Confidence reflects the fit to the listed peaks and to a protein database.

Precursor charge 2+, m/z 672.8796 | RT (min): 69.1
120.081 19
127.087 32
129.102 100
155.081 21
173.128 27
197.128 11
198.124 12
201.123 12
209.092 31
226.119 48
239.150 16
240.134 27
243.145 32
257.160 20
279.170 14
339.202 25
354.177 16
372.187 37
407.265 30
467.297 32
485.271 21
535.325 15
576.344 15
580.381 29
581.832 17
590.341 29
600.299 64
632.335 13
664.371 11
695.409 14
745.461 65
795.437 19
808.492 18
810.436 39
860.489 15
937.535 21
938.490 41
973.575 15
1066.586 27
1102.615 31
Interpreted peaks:
279.170: y2
407.265: y3
535.325: y4
745.461: y6
860.489: y7
973.575: y8
1102.615: y9
243.145: b2
372.187: b3
485.271: b4
600.299: b5
810.436: b7
938.490: b8
1066.586: b9
590.341: b10++
226.119: b2-NH3
354.177: b3-H2O
581.832: b10-NH3++
664.371: precursor-NH3++
257.160: QK internal
339.202: PIQ internal
467.297: PIQK internal
580.381: PIQKL internal
120.081: imm(F)
Peptide matches:
  NKELDPIQKLF, 99%
Calculated mass: 1343.7449 Da | Precursor error: -0.2 ppm | Matched intensity: 64% | Cleavages seen: 8 of 10 | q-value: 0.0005

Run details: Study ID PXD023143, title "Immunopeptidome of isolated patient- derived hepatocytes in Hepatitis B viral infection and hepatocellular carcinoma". The sample was obtained from Homo sapiens. The sample: extract: HLA-I bound peptides (immunoprecipitation). These peptides were analyzed without prior protease digestion. Acquired on Orbitrap Fusion Lumos with HCD.